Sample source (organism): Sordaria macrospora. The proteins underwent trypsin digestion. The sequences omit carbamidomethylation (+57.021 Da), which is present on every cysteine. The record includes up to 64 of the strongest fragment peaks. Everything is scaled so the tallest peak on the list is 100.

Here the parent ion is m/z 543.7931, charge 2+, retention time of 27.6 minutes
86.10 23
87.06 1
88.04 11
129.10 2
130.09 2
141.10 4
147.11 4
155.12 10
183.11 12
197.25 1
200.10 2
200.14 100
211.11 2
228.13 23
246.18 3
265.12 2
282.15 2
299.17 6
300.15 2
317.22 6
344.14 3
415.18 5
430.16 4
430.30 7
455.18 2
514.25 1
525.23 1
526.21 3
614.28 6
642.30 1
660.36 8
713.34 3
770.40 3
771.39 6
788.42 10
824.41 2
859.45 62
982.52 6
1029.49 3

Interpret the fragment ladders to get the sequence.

Neutral mass 1085.572 Da (precursor m/z 543.7931, 2+).

y series (read from the C-terminus; start 19.018, water plus a proton):
y1 147.11: +128.09 = K
y2 246.18: +99.07 = V
y3 317.22: +71.04 = A
y4 430.30: +113.08 = L/I
y6 660.36: +230.06 = maybe D + D
y7 788.42: +128.06 = Q
y8 859.45: +71.03 = A
Taking the last y ion from MH+ leaves 227.13 = a gap that could be A + R, or L/I + N, or Q + V

Reading from the N-terminal end, the b series starts at a proton (1.007):
b2 228.13: +227.12 = a gap that could be A + R, or L/I + N, or Q + V
b3 299.17: +71.04 = A

Reading, N- to C-terminus: <gap 227.12>AQ<gap 230.06>LAVK (unresolved stretches are given as masses). Each L may be isoleucine.

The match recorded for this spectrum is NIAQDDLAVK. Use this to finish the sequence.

227.12: NI, 227.127 by calculation
230.06: DD, 230.054 by calculation
Peptide mass: 1085.572 Da (calculated).

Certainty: confident, 99%
Ions assigned: 147.11 y1, 246.18 y2, 317.22 y3, 430.30 y4, 660.36 y6, 788.42 y7, 859.45 y8, 228.13 b2, 299.17 b3, 129.10 y1-H2O, 130.09 y1-NH3, 770.40 y7-H2O, 771.39 y7-NH3, 211.11 b2-NH3, 282.15 b3-NH3, 525.23 b5-NH3, 87.06 a1, 200.14 a2, 200.10 int(AQ), 300.15 int(DLA), 344.14 int(DDL), 415.18 int(DDLA), 430.16 int(AQDD), 86.10 Imm-L/I, 88.04 Imm-D